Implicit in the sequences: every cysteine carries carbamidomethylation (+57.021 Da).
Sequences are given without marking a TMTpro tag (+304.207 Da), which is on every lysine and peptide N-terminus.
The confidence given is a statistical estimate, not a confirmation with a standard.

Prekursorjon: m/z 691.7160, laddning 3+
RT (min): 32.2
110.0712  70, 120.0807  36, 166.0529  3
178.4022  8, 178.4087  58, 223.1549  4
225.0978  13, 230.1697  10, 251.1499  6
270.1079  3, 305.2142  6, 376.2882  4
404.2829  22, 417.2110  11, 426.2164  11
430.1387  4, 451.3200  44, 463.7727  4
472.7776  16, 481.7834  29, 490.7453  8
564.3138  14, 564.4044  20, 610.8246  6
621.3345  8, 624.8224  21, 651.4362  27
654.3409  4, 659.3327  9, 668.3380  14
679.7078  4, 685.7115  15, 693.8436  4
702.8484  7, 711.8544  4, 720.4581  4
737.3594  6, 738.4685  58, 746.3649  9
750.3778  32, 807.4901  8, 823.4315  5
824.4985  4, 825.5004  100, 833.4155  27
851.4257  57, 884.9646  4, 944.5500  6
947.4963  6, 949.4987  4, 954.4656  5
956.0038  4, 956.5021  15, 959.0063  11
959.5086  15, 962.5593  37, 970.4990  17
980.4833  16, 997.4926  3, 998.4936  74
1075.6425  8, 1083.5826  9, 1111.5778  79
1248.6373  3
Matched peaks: 451.32: y1 +K; 564.40: y2 +L; 651.44: y3 +S; 738.47: y4 +S; 825.50: y5 +S; 962.56: y6 +H; 481.78: y6++; 1075.64: y7 +L; 404.28: b1 +V; 564.31: b2 +C; 621.33: b3 +G; 750.38: b4 +E; 851.43: b5 +T; 998.49: b6 +F; 1111.58: b7 +L; 1248.64: b8 +H; 624.82: b8++; 668.34: b9++ +S; 711.85: b10++ +S; 720.46: y4-H2O; 807.49: y5-H2O; 944.55: y6-H2O; 472.78: y6-H2O++; 833.42: b5-H2O; 980.48: b6-H2O; 659.33: b9-H2O++; 702.85: b10-H2O++; 746.36: b11-H2O++; 376.29: a1; 823.43: a5; 970.50: a6; 1083.58: a7; 685.71: p-H2O+++; 223.15: int LH-CO; 225.10: int HS; 251.15: int LH; 110.07: imm H; 120.08: imm F; 305.21: intact tag
Leading candidate: VCGETFLHSSSLK, probability 99%
Modified residues: only the fixed ones
Precursor mass error: +1.9 ppm
Matched intensity: 82%
Bonds covered: 12 of 12
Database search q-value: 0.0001
Protein's organism: Homo sapiens

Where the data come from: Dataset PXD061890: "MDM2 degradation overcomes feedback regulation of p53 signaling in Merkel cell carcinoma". Organism(s): Homo sapiens. Proteolysis: trypsin. Peptides were fragmented with HCD and the spectra were recorded on Orbitrap Fusion Lumos.